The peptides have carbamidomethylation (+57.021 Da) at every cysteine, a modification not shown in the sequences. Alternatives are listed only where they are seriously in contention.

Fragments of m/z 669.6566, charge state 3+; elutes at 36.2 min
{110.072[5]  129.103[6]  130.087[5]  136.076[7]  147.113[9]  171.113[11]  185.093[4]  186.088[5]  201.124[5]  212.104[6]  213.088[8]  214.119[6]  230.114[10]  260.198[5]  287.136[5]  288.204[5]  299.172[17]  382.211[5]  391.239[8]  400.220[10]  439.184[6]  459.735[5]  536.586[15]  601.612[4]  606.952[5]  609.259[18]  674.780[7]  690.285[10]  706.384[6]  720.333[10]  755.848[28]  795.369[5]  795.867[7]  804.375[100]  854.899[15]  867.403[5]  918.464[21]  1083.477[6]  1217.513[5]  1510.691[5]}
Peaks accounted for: 110.072 [immonium H], 129.103 [y1-H2O], 130.087 [y1-NH3], 147.113 [y1], 171.113 [b2], 185.093 [int PD-CO], 186.088 [int GQ], 201.124 [int LS], 212.104 [int QT-H2O], 213.088 [int PD], 230.114 [int QT], 260.198 [y2], 287.136 [int GQT], 299.172 [b3], 382.211 [b4-H2O], 391.239 [y3], 400.220 [b4], 439.184 [int PPED], 459.735 [y8 2+], 690.285 [int PPEDNH], 706.384 [y6], 755.848 [y13 2+], 795.369 [y14-H2O 2+], 795.867 [y14-NH3 2+], 804.375 [y14 2+], 854.899 [y15 2+], 918.464 [y8], 1510.691 [y13]
Assignment: LGQTPPEDNHPDLSDMLK
Confidence: firm
Chemical formula: C85H135N23O31S
Theoretical neutral mass: 2005.9415 Da
Explained intensity: 78%
Bonds covered: 9 of 17
Taxon: Homo sapiens

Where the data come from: This sample is of Homo sapiens origin. Fragmented by HCD.